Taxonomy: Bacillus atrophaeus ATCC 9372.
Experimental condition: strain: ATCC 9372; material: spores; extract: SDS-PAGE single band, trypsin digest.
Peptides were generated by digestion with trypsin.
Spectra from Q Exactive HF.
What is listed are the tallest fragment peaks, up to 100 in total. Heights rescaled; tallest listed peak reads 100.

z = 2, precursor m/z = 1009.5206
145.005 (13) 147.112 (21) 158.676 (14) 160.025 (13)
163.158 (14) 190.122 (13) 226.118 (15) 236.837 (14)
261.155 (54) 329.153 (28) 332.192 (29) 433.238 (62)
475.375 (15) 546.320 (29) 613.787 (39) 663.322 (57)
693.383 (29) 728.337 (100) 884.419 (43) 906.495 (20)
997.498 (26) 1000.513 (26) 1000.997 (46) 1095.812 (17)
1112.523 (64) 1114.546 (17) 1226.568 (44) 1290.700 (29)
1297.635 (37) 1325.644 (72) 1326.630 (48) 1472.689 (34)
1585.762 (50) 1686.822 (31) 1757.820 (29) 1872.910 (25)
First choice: RGDINGDGVIDNVFLTANK (0.99)
Chemical formula: C86H140N26O30
Share of listed intensity explained: 80%
Bonds covered: 12 of 18
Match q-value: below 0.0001
From protein: Inner spore coat protein (BATR1942_18400, A0ABM5M311)
Residues: 79-97
Species: Bacillus atrophaeus
Labelled peaks:
  147.112 y_1
  261.155 y_2
  329.153 b_3
  332.192 y_3
  433.238 y_4
  546.320 y_5
  613.787 b_12²⁺
  663.322 b_13²⁺
  693.383 y_6
  728.337 b_7
  884.419 b_9
  906.495 y_8
  997.498 b_10
  1000.513 p-H2O²⁺
  1000.997 p-NH3²⁺
  1112.523 b_11
  1226.568 b_12
  1290.700 y_12
  1297.635 a_13
  1325.644 b_13
  1472.689 b_14
  1585.762 b_15
  1686.822 b_16